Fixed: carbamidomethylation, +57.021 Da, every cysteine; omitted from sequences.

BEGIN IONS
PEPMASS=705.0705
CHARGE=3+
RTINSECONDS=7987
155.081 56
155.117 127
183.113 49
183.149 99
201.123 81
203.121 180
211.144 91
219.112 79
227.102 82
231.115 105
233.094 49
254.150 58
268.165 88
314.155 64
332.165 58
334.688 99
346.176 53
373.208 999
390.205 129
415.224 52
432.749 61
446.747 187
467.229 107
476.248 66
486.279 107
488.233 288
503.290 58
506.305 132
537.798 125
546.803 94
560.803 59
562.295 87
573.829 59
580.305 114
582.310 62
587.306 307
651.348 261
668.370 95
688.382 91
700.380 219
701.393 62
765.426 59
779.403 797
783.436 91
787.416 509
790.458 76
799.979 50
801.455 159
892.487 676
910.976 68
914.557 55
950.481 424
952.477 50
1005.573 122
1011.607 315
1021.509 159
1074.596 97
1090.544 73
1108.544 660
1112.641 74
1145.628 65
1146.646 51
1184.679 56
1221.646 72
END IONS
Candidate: VMTIAPGLFATPLLTTLPEK, probable
Formula: C99H165N21O27S
Error: -0.4 ppm
Explained intensity: 24%
Precursor neutral mass: 2112.190 Da
What each peak is: 203.12 is a2 | 231.12 is b2 | 268.17 is internal PGL | 314.16 is b3-H2O | 332.17 is b3 | 346.18 is internal MTI | 373.21 is y3 | 506.31 is y9++ | 688.38 is y6 | 765.43 is b8-H2O | 783.44 is b8 | 790.46 is y15-H2O++ | 914.56 is y8 | 1011.61 is y9 | 1112.64 is y10
Another precursor seems to contribute: DIHTLAQLISAYSLVDPEK/3 at m/z 705.04, with 488.23 is y4 | 580.31 is b5 | 587.31 is y5 | 651.35 is b6 | 700.38 is y6 | 779.40 is b7 | 787.42 is y7 | 892.49 is b8 | 950.48 is y8 | 1005.57 is b9 | 1108.54 is y10

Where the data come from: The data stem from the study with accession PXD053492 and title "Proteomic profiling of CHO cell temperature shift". The origin of the sample is Cricetulus griseus. The sample: strain: CHO-K1 (monoclonal antibody producing); material: cells; medium: SFM-II; treatment: 37 °C (no shift). Protease used: trypsin. Instrument: Orbitrap Eclipse (fragmentation by HCD).